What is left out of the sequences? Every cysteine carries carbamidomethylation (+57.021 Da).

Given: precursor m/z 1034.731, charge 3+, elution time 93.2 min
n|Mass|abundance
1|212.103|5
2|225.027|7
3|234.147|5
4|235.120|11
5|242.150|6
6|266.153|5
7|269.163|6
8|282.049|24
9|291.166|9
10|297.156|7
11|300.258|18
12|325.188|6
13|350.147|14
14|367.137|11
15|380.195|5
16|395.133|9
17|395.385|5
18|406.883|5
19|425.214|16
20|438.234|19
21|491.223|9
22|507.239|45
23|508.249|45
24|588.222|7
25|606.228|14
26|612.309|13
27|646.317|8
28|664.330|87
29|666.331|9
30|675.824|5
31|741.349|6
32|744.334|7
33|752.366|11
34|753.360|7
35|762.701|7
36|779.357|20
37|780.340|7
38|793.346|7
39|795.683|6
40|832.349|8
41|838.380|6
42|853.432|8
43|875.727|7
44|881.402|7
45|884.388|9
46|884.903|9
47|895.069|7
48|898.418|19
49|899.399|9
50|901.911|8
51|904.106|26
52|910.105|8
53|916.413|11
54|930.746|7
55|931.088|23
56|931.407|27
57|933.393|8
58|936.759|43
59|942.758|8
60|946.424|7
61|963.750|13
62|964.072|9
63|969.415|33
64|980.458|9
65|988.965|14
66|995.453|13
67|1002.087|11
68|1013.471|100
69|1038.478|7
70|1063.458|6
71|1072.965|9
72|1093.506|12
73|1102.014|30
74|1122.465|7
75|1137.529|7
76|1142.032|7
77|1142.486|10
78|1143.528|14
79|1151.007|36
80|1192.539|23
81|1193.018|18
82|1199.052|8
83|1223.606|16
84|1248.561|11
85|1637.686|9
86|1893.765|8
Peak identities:
- y2, 234.147
- y3, 291.166
- y4, 438.234
- y6, 664.330
- y7, 779.357
- y8, 916.413
- y9, 1013.471
- y9(2+), 507.239
- y11, 1223.606
- y11(2+), 612.309
- b2, 225.027
- b3, 282.049
- b4, 395.133
- y6-H2O, 646.317
- y9-H2O, 995.453
- y20-H3PO4(2+), 1151.007
- b4-H3PO4, 297.156
- b5-H3PO4, 425.214
- b6-H3PO4, 606.228
- a4, 367.137
- int(PH), 235.120
- int(LQ), 242.150
- int(PHD), 350.147
Peptide: S[+79.9663]GGLQT[+79.9663]PECLS[+79.9663]REGS[+79.9663]PIPHDPEFGSK (95%)
Mods: phosphorylation on S1, phosphorylation on T6, phosphorylation on S11 and phosphorylation on S15
Chemical formula: C118H188N34O54P4S
Monoisotopic mass: 3101.1681 Da
Share of listed intensity explained: 41%
Cleavages seen: 11 of 25
Protein's organism: Homo sapiens
Precursor neutral mass: 3101.171 Da

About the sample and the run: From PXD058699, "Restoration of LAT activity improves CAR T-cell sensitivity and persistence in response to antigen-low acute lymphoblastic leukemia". Sample source (organism): Homo sapiens. Proteolysis: trypsin. MS2 spectra: HCD, acquired on Q Exactive HF-X.